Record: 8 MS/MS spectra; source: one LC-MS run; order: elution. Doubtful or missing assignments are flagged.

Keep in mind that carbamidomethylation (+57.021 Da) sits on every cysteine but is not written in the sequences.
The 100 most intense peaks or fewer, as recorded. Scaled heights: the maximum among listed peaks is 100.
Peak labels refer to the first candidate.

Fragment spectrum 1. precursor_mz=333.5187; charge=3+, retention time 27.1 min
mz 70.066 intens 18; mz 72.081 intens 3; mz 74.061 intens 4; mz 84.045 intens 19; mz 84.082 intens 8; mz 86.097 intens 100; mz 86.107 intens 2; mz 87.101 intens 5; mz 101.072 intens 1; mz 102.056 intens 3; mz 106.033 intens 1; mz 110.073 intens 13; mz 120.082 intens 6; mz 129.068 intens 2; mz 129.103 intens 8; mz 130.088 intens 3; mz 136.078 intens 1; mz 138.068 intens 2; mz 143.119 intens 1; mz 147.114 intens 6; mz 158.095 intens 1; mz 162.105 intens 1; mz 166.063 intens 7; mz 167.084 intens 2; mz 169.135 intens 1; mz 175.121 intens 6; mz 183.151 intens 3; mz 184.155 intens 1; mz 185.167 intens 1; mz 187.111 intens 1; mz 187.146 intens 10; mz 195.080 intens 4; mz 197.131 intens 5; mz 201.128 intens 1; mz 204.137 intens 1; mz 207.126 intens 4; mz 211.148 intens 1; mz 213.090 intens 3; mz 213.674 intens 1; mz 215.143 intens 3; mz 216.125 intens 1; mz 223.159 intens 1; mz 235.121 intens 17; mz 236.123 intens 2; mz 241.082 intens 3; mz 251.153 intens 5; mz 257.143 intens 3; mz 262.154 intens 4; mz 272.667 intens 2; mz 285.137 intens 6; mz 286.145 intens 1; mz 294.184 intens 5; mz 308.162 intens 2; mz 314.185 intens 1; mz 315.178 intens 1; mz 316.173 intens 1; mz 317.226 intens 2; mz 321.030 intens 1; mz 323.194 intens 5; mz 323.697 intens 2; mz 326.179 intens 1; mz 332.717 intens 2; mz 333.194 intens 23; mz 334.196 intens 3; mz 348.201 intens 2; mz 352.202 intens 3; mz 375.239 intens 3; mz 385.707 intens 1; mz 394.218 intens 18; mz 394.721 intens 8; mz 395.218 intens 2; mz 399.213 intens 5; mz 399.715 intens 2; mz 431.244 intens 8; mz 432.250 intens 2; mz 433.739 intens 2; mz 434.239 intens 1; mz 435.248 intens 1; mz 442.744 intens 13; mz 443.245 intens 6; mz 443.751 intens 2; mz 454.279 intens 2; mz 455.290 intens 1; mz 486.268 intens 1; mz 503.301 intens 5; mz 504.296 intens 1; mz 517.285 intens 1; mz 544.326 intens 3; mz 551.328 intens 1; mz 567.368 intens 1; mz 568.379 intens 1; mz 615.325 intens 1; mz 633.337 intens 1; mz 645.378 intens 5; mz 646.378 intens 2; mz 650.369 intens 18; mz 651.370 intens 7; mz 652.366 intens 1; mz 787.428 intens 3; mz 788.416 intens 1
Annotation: 86.10: imm L/I, 110.07: imm H, 84.08: imm K-NH3, 431.24: y7 2+, 129.10: y1-H2O, 120.08: imm F, 147.11: y1, 87.10: imm L/I isotope, 251.15: b2, 74.06: y1 2+, 130.09: y1-NH3, 454.28: y4, 223.16: a2, 204.14: y2, 187.11: y2-NH3
Best candidate: HLFM[Oxidation]LHGK - less likely
Measured neutral mass: 997.534 Da

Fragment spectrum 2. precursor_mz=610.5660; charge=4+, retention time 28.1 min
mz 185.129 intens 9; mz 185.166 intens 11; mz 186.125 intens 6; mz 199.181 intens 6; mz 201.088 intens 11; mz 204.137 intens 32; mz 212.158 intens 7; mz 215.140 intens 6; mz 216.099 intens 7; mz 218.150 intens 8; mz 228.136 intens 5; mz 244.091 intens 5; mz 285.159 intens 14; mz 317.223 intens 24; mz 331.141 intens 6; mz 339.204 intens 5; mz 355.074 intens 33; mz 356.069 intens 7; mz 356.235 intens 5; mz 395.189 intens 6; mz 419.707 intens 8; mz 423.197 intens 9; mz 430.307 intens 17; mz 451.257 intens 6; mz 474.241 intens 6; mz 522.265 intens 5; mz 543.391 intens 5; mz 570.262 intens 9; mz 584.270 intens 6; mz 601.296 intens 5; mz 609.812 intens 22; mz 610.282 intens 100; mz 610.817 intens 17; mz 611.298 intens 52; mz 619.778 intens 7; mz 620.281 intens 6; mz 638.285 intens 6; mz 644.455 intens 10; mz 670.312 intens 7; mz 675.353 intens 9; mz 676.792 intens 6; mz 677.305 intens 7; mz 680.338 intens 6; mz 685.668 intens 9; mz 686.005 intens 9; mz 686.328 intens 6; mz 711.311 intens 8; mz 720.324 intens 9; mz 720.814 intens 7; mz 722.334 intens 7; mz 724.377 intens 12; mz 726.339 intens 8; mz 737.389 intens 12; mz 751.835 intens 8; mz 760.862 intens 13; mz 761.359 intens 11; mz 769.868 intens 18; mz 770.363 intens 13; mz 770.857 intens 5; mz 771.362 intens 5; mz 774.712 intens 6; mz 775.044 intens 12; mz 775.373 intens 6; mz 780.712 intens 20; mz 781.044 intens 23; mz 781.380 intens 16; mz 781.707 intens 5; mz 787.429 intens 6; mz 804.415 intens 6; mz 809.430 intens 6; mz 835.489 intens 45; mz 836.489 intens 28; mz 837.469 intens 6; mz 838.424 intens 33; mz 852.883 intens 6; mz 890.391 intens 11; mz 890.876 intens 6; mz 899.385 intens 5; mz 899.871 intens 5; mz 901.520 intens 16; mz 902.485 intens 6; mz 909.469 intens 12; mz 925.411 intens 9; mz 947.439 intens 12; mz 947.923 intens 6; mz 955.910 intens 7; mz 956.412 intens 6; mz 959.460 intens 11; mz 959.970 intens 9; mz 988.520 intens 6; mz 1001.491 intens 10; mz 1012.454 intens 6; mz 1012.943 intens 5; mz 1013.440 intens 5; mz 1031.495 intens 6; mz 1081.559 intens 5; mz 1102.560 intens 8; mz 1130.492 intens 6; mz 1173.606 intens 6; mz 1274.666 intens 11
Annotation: 204.14: y2, 317.22: y3, 781.04: y22 3+ isotope, 780.71: y22 3+, 430.31: y4, 781.38: y22 3+ 2nd isotope, 901.52: y8, 760.86: b15-H2O 2+, 761.36: b15-H2O 2+ isotope, 959.46: y18 2+, 423.20: internal GEVH, 959.97: y18 2+ isotope, 720.32: b7-NH3, 686.01: y19 3+ isotope, 685.67: y19 3+, 675.35: y13-H2O 2+, 726.34: b14 2+, 1173.61: y11, 186.13: y2-H2O, 451.26: y8 2+, 787.43: y7-NH3, 543.39: y5, 522.27: b5
Best candidate: VGEVHSQFSTGHANSPCTIIIGK - highly likely
Monoisotopic mass: 2438.2012 Da | Bond coverage: 10 of 22 | Measured neutral mass: 2438.235 Da | Order taken from the database: G2-V4, S6-H12, A13-N14, P16-T18, G22-K23

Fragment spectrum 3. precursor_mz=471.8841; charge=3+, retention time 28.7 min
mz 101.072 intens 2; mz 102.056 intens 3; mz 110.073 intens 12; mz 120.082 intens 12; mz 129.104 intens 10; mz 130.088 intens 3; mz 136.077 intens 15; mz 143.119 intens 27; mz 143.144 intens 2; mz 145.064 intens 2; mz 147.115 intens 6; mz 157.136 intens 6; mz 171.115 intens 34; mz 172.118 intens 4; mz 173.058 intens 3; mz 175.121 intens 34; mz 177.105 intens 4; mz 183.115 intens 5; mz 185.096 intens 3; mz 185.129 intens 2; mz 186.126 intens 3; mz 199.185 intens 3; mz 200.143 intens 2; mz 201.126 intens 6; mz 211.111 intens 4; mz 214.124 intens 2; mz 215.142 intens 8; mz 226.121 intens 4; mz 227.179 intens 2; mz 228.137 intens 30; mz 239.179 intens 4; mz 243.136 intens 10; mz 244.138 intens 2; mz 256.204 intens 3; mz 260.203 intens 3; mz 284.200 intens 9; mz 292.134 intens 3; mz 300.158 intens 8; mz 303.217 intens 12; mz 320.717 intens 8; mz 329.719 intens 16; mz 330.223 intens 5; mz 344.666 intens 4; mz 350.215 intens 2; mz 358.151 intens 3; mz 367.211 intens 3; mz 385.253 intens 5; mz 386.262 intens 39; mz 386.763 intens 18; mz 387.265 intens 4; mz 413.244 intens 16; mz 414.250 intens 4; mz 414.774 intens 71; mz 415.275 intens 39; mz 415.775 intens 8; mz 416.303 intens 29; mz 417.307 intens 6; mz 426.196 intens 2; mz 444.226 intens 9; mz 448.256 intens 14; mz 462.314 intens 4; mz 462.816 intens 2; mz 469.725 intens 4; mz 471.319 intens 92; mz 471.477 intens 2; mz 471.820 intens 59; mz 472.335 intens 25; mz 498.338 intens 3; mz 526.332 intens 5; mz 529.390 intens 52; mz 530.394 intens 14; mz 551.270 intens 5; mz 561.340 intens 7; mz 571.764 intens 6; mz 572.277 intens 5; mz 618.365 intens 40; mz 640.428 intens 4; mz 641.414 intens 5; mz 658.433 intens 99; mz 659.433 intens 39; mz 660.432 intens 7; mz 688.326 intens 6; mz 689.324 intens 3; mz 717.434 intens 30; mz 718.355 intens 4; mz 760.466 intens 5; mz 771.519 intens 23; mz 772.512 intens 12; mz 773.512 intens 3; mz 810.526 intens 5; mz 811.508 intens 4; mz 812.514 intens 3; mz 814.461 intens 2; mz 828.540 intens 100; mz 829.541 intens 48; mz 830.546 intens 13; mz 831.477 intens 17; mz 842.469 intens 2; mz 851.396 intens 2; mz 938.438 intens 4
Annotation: 175.12: y1, 136.08: imm Y, 110.07: imm H, 120.08: imm F, 571.76: y9 2+, 688.33: y5, 551.27: y4, 938.44: y7, 344.67: y5 2+, 173.06: b2, 689.32: y5 isotope, 851.40: y6, 145.06: a2, 426.20: y6 2+
Best candidate: DGVGFSYHNFDR - more likely than not
Measured neutral mass: 1412.630 Da

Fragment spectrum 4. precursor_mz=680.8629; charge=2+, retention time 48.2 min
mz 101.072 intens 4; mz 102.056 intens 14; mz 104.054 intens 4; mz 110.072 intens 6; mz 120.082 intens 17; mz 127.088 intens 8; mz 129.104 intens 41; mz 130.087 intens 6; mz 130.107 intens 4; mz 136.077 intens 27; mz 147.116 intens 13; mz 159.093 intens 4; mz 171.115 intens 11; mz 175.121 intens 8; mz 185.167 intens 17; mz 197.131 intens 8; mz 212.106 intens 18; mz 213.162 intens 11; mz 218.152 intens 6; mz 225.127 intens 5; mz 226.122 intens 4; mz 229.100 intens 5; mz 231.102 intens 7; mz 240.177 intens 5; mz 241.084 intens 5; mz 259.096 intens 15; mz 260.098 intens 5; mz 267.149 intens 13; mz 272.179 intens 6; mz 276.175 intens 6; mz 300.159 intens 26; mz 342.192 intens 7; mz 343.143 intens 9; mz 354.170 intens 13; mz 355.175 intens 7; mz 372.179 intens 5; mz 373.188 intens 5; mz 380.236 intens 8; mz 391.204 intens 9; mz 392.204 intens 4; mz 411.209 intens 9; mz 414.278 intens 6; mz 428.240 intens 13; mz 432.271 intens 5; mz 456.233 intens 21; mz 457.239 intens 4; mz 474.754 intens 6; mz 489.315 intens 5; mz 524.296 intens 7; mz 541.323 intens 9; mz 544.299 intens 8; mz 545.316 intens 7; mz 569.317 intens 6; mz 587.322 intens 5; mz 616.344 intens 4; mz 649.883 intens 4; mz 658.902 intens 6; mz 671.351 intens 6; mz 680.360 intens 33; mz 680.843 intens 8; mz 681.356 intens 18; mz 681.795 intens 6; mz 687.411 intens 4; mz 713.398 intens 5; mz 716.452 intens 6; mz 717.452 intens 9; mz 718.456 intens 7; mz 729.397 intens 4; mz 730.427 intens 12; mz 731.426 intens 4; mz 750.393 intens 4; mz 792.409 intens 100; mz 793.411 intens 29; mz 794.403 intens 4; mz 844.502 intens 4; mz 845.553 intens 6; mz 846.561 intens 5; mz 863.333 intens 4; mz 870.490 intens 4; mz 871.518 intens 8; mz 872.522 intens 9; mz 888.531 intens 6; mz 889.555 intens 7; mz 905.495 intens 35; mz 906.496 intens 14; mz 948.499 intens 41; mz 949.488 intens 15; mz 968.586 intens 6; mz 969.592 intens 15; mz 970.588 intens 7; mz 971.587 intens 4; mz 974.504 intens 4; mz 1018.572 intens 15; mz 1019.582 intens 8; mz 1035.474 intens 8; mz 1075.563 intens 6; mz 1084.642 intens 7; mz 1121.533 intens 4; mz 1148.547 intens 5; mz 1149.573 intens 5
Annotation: 792.41: y7, 905.50: y8, 793.41: y7 isotope, 136.08: imm Y, 456.23: b5, 212.11: b3, 1018.57: y9, 906.50: y8 isotope, 428.24: a5, 541.32: a6, 1019.58: y9 isotope, 175.12: y1, 569.32: b6, 457.24: b5 isotope, 101.07: imm Q, 104.05: imm M
Best candidate: GGPMLLPQTYGAR - more likely than not
Measured neutral mass: 1359.711 Da

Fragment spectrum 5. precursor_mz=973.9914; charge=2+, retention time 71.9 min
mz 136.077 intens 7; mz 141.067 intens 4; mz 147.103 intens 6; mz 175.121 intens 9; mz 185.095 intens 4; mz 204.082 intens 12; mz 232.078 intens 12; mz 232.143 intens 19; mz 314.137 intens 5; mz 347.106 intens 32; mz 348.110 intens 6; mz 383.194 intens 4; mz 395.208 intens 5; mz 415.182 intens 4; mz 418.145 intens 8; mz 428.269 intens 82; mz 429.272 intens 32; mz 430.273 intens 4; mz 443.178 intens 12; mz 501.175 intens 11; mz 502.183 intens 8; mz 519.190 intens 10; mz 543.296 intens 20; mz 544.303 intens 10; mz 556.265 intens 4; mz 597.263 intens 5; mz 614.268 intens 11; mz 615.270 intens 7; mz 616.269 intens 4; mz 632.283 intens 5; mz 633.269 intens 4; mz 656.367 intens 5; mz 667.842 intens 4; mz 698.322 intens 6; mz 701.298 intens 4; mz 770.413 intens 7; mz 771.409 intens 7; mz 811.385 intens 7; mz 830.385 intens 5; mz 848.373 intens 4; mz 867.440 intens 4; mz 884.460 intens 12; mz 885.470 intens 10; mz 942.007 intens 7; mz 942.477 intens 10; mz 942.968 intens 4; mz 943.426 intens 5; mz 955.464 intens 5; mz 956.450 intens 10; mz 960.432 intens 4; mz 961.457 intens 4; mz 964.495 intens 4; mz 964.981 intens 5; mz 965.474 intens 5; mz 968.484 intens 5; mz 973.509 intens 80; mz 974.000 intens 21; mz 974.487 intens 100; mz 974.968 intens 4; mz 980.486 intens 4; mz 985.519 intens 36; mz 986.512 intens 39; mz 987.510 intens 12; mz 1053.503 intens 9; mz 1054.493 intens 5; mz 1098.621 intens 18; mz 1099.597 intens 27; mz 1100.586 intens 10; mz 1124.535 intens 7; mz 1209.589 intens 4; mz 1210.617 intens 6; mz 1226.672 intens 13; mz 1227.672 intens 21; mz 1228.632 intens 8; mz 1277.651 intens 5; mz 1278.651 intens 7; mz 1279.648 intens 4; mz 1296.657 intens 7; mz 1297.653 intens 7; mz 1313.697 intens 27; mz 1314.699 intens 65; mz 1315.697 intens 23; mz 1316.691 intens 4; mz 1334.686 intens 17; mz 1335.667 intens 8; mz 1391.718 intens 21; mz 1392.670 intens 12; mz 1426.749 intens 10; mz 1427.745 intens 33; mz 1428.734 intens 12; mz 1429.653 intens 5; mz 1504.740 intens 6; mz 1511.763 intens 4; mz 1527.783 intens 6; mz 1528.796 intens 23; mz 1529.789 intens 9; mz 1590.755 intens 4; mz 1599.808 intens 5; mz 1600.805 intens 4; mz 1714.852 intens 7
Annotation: 1391.72: y13, 232.14: y2, 1334.69: y12, 443.18: b4, 1053.50: y9, 175.12: y1, 811.39: y7, 136.08: imm Y, 1124.54: y10, 698.32: y6, 597.26: y5, 964.98: p-H2O 2+, 965.47: p-H2O 2+ isotope, 395.21: y3, 314.14: b3, 556.27: b5, 667.84: y12 2+, 185.10: b2, 415.18: a4
Best candidate: SPEELGPLANQLTSDYGR - highly likely
Monoisotopic mass: 1945.9381 Da | Bond coverage: 13 of 17 | Measured neutral mass: 1945.968 Da | Order taken from the database: S1-P2, P7-L8, N10-Q11, S14-D15

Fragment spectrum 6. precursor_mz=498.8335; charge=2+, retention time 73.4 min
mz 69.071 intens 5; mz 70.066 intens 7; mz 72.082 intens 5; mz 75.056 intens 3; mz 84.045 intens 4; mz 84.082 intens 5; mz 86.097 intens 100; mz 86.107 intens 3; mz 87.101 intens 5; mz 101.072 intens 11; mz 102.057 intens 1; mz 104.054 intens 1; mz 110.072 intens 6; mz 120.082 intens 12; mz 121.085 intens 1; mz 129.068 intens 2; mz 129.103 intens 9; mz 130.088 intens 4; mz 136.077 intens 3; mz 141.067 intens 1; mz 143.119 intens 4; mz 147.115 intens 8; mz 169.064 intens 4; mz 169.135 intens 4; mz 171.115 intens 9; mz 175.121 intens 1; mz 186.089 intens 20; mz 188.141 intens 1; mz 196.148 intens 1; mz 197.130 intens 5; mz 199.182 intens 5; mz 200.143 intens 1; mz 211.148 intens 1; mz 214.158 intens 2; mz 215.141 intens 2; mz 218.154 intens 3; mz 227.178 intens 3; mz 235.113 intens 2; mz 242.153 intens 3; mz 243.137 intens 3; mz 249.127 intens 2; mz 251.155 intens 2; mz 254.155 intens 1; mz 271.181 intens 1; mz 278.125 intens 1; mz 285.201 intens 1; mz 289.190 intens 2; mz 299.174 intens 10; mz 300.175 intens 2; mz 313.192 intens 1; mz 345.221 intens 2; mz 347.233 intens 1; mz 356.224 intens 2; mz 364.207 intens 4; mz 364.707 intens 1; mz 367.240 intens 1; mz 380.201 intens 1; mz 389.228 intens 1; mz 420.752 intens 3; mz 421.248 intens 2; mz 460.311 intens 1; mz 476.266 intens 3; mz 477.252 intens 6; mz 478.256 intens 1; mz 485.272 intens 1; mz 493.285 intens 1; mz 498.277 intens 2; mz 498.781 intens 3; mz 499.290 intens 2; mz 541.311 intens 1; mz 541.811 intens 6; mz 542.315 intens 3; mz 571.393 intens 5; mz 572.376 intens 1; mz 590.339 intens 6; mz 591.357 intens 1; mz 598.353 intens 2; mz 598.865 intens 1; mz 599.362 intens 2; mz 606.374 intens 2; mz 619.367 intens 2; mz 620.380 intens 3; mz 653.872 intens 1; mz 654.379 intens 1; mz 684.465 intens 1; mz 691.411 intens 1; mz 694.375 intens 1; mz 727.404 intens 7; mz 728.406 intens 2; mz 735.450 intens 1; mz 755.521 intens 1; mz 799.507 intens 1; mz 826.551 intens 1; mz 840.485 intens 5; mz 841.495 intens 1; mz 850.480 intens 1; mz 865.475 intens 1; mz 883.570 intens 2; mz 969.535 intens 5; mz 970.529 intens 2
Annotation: 86.10: imm L/I, 171.12: b2, 129.10: y1-H2O, 147.12: y1, 70.07: imm P, 571.39: y5, 84.08: imm K-NH3, 87.10: imm L/I isotope, 130.09: y1-NH3, 143.12: a2, 242.15: b3, 214.16: a3, 883.57: y9, 755.52: y7, 684.47: y6, 313.19: b4, 826.55: y8
Best candidate: LGAALPLLTK - about even
Measured neutral mass: 995.652 Da

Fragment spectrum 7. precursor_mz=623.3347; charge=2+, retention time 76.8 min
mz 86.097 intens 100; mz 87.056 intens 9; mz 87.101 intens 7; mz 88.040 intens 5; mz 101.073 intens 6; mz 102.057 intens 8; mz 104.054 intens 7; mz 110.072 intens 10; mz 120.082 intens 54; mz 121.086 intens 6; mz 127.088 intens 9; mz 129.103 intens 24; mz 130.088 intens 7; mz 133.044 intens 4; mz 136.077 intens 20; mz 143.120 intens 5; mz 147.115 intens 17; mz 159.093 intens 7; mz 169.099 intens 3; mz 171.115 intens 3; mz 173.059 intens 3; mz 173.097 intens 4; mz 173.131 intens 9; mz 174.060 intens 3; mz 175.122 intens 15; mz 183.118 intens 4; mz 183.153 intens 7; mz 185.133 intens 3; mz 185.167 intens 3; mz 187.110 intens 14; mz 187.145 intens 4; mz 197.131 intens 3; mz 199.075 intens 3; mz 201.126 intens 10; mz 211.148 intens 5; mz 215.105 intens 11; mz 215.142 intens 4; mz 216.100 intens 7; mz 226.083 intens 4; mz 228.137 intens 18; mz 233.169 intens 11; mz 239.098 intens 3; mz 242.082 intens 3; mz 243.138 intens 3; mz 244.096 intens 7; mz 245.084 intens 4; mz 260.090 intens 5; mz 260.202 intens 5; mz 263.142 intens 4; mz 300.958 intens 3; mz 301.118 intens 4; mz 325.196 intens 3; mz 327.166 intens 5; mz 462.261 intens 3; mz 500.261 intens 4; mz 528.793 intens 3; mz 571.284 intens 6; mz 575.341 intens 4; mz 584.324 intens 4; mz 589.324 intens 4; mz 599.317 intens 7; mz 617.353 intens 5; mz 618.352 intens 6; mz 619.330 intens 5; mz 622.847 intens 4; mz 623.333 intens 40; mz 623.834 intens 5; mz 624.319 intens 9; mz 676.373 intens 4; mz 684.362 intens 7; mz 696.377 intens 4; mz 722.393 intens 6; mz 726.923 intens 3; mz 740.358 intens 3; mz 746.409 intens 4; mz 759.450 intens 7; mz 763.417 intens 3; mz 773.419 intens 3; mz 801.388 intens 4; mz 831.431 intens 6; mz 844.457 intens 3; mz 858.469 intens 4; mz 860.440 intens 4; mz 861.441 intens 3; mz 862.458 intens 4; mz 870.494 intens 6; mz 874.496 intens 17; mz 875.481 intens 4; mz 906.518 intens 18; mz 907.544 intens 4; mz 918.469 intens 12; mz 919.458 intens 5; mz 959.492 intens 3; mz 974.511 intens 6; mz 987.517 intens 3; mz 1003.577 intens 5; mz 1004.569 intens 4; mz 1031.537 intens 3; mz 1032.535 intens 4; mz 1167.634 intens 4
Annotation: 86.10: imm L/I, 120.08: imm F, 623.33: p 2+, 175.12: y1, 187.11: a2, 918.47: y7, 215.11: b2, 110.07: imm H, 684.36: y5, 87.10: imm L/I isotope, 104.05: imm M, 101.07: imm Q, 831.43: y6, 121.09: imm F isotope, 571.28: y4, 623.83: p 2+ isotope, 88.04: a1, 1032.54: y8 isotope, 1031.54: y8
Best candidate: DVLSFIQMHR - about even
Measured neutral mass: 1244.655 Da

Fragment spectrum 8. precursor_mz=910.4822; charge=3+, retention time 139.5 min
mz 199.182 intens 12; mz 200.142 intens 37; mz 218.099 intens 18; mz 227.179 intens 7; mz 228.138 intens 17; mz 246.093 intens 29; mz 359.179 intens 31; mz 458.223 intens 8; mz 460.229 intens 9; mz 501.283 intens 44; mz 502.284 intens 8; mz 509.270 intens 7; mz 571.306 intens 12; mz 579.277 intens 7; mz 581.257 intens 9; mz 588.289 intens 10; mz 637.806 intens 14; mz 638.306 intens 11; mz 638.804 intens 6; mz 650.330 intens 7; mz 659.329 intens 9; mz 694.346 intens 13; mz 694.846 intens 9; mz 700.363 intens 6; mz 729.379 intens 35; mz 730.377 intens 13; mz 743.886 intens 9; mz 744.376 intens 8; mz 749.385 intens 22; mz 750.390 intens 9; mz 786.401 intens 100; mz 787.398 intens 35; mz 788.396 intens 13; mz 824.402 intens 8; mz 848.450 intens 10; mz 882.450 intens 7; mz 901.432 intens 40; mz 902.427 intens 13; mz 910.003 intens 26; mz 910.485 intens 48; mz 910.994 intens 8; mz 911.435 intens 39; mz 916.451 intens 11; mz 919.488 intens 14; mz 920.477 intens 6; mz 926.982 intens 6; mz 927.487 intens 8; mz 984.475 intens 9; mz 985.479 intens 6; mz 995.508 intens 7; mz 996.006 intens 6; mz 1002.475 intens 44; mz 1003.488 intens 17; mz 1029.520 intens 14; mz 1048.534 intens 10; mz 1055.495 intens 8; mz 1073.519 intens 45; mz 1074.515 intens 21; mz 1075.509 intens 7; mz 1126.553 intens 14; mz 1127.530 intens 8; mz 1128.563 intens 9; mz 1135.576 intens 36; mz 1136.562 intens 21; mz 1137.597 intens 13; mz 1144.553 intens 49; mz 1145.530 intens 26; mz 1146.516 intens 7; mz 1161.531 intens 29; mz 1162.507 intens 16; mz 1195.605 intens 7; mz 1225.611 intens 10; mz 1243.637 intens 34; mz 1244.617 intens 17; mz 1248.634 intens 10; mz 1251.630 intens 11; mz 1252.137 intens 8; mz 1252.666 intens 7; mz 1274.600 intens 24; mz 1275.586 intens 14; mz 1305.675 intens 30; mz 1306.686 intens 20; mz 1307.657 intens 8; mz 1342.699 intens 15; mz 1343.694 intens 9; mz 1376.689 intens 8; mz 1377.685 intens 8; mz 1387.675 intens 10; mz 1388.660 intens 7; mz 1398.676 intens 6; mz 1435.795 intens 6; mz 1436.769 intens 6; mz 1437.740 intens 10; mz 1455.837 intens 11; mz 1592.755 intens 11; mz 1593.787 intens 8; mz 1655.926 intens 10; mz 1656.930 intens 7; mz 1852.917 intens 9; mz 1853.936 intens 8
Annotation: no ion series assigned
Best candidate: no confident match
Measured neutral mass: 2728.425 Da

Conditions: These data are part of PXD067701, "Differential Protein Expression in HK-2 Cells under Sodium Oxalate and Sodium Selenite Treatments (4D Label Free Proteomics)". Organism of origin: Homo sapiens. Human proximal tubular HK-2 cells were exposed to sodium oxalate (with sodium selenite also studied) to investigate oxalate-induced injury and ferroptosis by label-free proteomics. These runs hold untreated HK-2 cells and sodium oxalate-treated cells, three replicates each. Conditions of this sample: strain: HK-2; material: cells. Protease for the digest: trypsin. Fragmentation: HCD; instrument: Q Exactive.